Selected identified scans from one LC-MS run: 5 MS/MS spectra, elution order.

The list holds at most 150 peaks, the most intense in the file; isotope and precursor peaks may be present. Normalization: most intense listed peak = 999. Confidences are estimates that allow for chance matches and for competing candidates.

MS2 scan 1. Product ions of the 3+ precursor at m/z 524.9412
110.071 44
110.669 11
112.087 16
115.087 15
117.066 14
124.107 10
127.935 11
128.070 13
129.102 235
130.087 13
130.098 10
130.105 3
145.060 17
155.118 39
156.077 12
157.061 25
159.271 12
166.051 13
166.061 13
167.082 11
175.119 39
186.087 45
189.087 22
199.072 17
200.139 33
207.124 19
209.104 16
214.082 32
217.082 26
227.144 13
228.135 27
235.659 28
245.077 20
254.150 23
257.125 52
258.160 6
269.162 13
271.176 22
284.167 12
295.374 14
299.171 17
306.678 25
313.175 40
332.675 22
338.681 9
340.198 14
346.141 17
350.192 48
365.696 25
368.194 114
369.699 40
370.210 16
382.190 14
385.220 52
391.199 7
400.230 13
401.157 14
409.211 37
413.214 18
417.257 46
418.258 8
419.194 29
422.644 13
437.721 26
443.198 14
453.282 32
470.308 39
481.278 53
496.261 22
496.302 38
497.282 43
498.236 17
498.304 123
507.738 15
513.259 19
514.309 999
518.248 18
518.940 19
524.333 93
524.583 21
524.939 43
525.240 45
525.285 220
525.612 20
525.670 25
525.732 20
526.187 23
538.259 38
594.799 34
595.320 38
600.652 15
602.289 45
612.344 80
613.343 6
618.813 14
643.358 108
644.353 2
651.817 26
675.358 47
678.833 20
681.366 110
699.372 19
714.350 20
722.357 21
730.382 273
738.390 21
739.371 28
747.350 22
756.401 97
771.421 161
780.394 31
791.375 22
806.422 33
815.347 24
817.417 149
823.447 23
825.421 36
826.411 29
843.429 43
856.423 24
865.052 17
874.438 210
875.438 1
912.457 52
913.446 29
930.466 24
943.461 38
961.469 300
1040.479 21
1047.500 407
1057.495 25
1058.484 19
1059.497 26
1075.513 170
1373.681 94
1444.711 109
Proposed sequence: KAANINSGSSEPNRK 99%
PTMs: none
Elemental formula: C63H109N23O24
Monoisotopic mass: 1571.8016 Da
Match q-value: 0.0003
Residues whose order the peaks leave open: N13-K15
Identified fragments: 417.257 -> y3 | 514.309 -> y4 | 643.358 -> y5 | 730.382 -> y6 | 365.696 -> y6^2 | 817.417 -> y7 | 409.211 -> y7^2 | 874.438 -> y8 | 437.721 -> y8^2 | 961.469 -> y9 | 1075.513 -> y10 | 538.259 -> y10^2 | 594.799 -> y11^2 | 651.817 -> y12^2 | 1373.681 -> y13 | 1444.711 -> y14 | 200.139 -> b2 | 271.176 -> b3 | 385.220 -> b4 | 498.304 -> b5 | 612.344 -> b6 | 306.678 -> b6^2 | 699.372 -> b7 | 350.192 -> b7^2 | 756.401 -> b8 | 843.429 -> b9 | 930.466 -> b10 | 1059.497 -> b11 | 129.102 -> y1-H2O | 130.087 -> y1-NH3 | 400.230 -> y3-NH3 | 496.302 -> y4-H2O | 497.282 -> y4-NH3 | 313.175 -> y5-H2O^2 | 856.423 -> y8-H2O | 943.461 -> y9-H2O | 1057.495 -> y10-H2O | 1058.484 -> y10-NH3 | 678.833 -> y13-NH3^2 | 714.350 -> y14-NH3^2 | 254.150 -> b3-NH3 | 368.194 -> b4-NH3 | 481.278 -> b5-NH3 | 595.320 -> b6-NH3 | 681.366 -> b7-H2O | 738.390 -> b8-H2O | 739.371 -> b8-NH3 | 369.699 -> b8-H2O^2 | 825.421 -> b9-H2O | 826.411 -> b9-NH3 | 413.214 -> b9-H2O^2 | 912.457 -> b10-H2O | 913.446 -> b10-NH3 | 470.308 -> a5 | 518.940 -> prec-H2O^3 | 524.939 -> prec^3 | 117.066 -> int SG-CO | 145.060 -> int SG | 186.087 -> int AN | 189.087 -> int SE-CO | 199.072 -> int SE-H2O | 217.082 -> int SE | 228.135 -> int NI | 257.125 -> int AAN | 299.171 -> int ANI | 370.210 -> int AANI | 112.087 -> imm(R-NH3) | 130.105 -> y1-H2O M+1 | 418.258 -> y3 M+1 | 613.343 -> b6 M+1 | 875.438 -> y8 M+1

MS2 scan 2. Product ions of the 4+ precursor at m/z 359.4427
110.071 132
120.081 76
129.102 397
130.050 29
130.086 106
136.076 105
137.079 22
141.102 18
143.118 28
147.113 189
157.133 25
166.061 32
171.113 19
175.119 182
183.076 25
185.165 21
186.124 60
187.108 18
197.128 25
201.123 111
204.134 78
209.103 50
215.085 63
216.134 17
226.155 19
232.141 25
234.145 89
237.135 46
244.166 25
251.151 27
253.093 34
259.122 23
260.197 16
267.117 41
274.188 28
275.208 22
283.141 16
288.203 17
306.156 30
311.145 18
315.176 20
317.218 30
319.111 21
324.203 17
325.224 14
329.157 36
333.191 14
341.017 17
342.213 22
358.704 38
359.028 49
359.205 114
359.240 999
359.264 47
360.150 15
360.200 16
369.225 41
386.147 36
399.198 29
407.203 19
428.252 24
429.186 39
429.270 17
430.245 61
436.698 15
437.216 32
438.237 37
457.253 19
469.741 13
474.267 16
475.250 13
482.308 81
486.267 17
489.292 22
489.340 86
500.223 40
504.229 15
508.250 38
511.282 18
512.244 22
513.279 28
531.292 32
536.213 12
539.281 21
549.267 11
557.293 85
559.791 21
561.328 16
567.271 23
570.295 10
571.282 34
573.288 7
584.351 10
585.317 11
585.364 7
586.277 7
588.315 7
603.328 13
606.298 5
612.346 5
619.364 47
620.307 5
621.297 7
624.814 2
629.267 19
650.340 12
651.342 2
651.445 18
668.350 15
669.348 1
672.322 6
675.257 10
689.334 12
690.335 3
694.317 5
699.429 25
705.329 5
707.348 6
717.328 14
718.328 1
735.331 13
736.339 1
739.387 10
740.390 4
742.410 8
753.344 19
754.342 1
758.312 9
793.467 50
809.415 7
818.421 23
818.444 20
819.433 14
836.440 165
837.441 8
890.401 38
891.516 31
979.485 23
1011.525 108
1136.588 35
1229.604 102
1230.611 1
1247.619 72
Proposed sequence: VAQDGKPAHTPWK 99%
PTMs: none
Elemental formula: C65H99N19O18
Monoisotopic mass: 1433.7415 Da
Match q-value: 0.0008
Residues whose order the peaks leave open: V1-A2, G5-K6
Identified fragments: 147.113 -> y1 | 333.191 -> y2 | 430.245 -> y3 | 531.292 -> y4 | 668.350 -> y5 | 739.387 -> y6 | 836.440 -> y7 | 511.282 -> y9^2 | 1136.588 -> y10 | 171.113 -> b2 | 129.102 -> y1-H2O | 130.086 -> y1-NH3 | 513.279 -> y4-H2O | 650.340 -> y5-H2O | 559.791 -> y10-H2O^2 | 1247.619 -> y11-NH3 | 143.118 -> a2 | 306.156 -> int PAH | 407.203 -> int PAHT | 690.335 -> int PAHTPW | 110.071 -> imm(H) | 651.342 -> y5-H2O M+1 | 669.348 -> y5 M+1 | 740.390 -> y6 M+1 | 837.441 -> y7 M+1

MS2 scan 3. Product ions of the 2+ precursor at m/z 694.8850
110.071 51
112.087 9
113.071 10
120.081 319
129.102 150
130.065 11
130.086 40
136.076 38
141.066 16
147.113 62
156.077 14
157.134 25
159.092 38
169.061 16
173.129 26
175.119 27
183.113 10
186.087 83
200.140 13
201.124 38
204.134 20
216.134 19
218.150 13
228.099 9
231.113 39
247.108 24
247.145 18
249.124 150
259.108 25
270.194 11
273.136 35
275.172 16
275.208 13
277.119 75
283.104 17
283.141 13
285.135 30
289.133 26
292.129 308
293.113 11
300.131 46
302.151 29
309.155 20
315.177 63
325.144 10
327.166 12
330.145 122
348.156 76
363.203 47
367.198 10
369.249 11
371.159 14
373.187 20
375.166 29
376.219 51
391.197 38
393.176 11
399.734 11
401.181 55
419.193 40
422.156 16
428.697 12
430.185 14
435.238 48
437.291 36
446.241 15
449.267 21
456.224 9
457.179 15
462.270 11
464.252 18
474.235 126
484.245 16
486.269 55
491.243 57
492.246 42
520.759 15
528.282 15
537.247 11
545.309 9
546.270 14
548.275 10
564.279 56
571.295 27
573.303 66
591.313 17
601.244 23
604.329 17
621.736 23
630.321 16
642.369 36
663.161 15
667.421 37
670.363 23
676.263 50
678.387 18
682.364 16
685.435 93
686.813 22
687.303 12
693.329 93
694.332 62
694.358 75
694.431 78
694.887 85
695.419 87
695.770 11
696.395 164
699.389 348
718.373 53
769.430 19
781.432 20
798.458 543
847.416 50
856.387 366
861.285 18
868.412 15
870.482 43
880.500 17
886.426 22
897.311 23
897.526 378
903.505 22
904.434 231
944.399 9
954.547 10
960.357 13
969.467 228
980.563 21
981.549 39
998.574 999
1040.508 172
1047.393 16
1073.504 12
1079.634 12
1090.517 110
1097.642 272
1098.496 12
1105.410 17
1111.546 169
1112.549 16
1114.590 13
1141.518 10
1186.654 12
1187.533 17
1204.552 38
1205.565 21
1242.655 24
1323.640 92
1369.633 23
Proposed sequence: SGFVTVVGRPNAGK 99%
PTMs: none
Elemental formula: C61H101N19O18
Monoisotopic mass: 1387.7572 Da
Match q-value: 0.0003
Residues whose order the peaks leave open: S1-F3, P10-N11
Identified fragments: 147.113 -> y1 | 204.134 -> y2 | 275.172 -> y3 | 486.269 -> y5 | 642.369 -> y6 | 699.389 -> y7 | 798.458 -> y8 | 399.734 -> y8^2 | 897.526 -> y9 | 449.267 -> y9^2 | 998.574 -> y10 | 1097.642 -> y11 | 292.129 -> b3 | 391.197 -> b4 | 591.313 -> b6 | 903.505 -> b9 | 1114.590 -> b11 | 1242.655 -> b13 | 129.102 -> y1-H2O | 130.086 -> y1-NH3 | 682.364 -> y7-NH3 | 781.432 -> y8-NH3 | 880.500 -> y9-NH3 | 980.563 -> y10-H2O | 981.549 -> y10-NH3 | 1079.634 -> y11-H2O | 373.187 -> b4-H2O | 474.235 -> b5-H2O | 573.303 -> b6-H2O | 363.203 -> a4 | 694.887 -> prec^2 | 173.129 -> int VT-CO | 183.113 -> int VT-H2O | 186.087 -> int NA | 201.124 -> int VT | 247.145 -> int FV | 283.141 -> int PNA | 112.087 -> imm(R-NH3) | 120.081 -> imm(F)
Further peaks fit a co-eluting peptide: EFAAIYEEC[Carbamidomethyl]KK, 2+, precursor 694.33. Ions: 275.208 -> y2 | 277.119 -> b2 | 348.156 -> b3 | 419.193 -> b4 | 435.238 -> y3 | 564.279 -> y4 | 856.387 -> y6 | 969.467 -> y7 | 1040.508 -> y8 | 1111.546 -> y9

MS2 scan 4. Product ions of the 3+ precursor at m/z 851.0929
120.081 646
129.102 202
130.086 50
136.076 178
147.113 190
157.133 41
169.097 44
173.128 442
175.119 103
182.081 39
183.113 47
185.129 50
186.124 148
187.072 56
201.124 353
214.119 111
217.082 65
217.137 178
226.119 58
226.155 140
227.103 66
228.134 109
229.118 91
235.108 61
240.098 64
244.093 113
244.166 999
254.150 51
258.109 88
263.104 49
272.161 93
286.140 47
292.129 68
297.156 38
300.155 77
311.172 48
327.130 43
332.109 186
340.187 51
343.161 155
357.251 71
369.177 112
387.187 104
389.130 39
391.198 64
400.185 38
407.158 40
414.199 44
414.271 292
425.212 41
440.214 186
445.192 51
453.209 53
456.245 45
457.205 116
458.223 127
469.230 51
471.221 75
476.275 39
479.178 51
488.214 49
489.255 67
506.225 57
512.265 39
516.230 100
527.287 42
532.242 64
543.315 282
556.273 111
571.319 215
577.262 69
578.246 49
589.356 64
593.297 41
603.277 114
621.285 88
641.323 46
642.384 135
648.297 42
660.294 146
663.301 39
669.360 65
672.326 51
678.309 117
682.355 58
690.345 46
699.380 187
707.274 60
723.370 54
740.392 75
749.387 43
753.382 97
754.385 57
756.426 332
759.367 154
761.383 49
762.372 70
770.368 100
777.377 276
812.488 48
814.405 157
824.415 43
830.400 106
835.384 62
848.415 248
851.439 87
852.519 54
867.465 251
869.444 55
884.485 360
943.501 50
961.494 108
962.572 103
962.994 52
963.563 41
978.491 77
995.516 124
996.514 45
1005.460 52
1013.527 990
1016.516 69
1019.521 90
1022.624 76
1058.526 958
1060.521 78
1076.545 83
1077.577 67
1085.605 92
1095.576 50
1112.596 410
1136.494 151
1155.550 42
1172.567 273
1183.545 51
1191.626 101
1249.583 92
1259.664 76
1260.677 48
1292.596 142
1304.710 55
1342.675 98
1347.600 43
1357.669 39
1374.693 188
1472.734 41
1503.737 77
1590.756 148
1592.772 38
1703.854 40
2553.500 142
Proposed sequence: SLADAYGVALSEDFVEQNVEGLPK 99%
PTMs: none
Elemental formula: C113H175N27O40
Monoisotopic mass: 2550.2490 Da
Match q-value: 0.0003
Residues whose order the peaks leave open: S1-L2
Identified fragments: 147.113 -> y1 | 244.166 -> y2 | 357.251 -> y3 | 414.271 -> y4 | 543.315 -> y5 | 642.384 -> y6 | 756.426 -> y7 | 884.485 -> y8 | 1013.527 -> y9 | 1112.596 -> y10 | 1259.664 -> y11 | 1374.693 -> y12 | 1503.737 -> y13 | 1590.756 -> y14 | 1703.854 -> y15 | 201.124 -> b2 | 272.161 -> b3 | 387.187 -> b4 | 458.223 -> b5 | 621.285 -> b6 | 678.309 -> b7 | 777.377 -> b8 | 848.415 -> b9 | 961.494 -> b10 | 1292.596 -> b13 | 129.102 -> y1-H2O | 130.086 -> y1-NH3 | 226.155 -> y2-H2O | 867.465 -> y8-NH3 | 995.516 -> y9-H2O | 1095.576 -> y10-NH3 | 1357.669 -> y12-NH3 | 183.113 -> b2-H2O | 254.150 -> b3-H2O | 369.177 -> b4-H2O | 440.214 -> b5-H2O | 603.277 -> b6-H2O | 660.294 -> b7-H2O | 759.367 -> b8-H2O | 830.400 -> b9-H2O | 173.128 -> a2 | 593.297 -> a6 | 749.387 -> a8 | 157.133 -> int LA-CO | 185.129 -> int LA | 186.124 -> int NV-CO | 187.072 -> int AD | 214.119 -> int NV | 217.082 -> int SE | 228.134 -> int GVA | 229.118 -> int VE | 235.108 -> int AY | 240.098 -> int EQ-H2O | 258.109 -> int EQ | 263.104 -> int DF | 286.140 -> int VEG | 292.129 -> int AYG | 300.155 -> int LAD | 332.109 -> int SED | 343.161 -> int NVE | 391.198 -> int AYGV | 400.185 -> int NVEG | 407.158 -> int DAYG | 445.192 -> int LSED | 471.221 -> int VEQN | 479.178 -> int SEDF | 120.081 -> imm(F) | 136.076 -> imm(Y) | 996.514 -> y9-H2O M+1 | 1260.677 -> y11 M+1

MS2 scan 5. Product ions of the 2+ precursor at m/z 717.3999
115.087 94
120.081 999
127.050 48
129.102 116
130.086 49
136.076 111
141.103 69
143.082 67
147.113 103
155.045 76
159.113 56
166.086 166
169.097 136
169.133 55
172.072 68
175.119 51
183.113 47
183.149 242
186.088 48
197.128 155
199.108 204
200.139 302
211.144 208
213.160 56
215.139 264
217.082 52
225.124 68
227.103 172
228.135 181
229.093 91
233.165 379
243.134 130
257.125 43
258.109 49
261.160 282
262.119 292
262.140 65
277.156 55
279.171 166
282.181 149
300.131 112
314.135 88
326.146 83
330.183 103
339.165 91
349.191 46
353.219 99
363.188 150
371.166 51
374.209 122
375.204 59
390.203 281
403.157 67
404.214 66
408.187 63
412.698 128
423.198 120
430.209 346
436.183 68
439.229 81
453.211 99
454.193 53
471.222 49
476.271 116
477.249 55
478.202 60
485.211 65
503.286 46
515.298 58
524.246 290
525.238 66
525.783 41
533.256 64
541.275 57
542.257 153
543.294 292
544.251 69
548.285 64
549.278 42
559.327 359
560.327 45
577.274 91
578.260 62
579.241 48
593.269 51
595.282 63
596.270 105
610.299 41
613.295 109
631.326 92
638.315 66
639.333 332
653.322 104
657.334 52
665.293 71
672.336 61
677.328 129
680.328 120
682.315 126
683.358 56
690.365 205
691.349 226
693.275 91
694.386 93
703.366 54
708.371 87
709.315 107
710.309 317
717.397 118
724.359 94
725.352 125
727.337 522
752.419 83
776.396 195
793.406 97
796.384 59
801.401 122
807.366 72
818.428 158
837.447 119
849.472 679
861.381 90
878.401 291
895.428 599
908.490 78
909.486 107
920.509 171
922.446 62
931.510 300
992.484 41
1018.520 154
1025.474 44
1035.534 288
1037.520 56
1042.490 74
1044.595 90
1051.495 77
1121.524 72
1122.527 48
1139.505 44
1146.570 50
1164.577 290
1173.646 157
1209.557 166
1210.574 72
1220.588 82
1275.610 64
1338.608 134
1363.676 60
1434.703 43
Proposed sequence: FLEIIQMPLMAK 99%
PTMs: none
Elemental formula: C67H112N14O16S2
Monoisotopic mass: 1432.7822 Da
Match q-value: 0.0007
Residues whose order the peaks leave open: F1-L2, P8-L9, M10-A11
Identified fragments: 147.113 -> y1 | 349.191 -> y3 | 559.327 -> y5 | 690.365 -> y6 | 818.428 -> y7 | 931.510 -> y8 | 1044.595 -> y9 | 1173.646 -> y10 | 261.160 -> b2 | 390.203 -> b3 | 503.286 -> b4 | 129.102 -> y1-H2O | 130.086 -> y1-NH3 | 200.139 -> y2-H2O | 801.401 -> y7-NH3 | 233.165 -> a2 | 717.397 -> prec^2 | 120.081 -> imm(F) | 560.327 -> y5 M+1

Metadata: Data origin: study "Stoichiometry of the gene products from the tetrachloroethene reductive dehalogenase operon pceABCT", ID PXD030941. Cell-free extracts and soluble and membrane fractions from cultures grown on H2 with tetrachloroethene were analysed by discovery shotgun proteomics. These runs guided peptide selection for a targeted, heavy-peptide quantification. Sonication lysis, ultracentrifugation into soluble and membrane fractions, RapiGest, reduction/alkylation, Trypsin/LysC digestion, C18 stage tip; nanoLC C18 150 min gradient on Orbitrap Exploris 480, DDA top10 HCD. Proteolysis was carried out with trypsin. Mass spectrometer used: Orbitrap Exploris 480.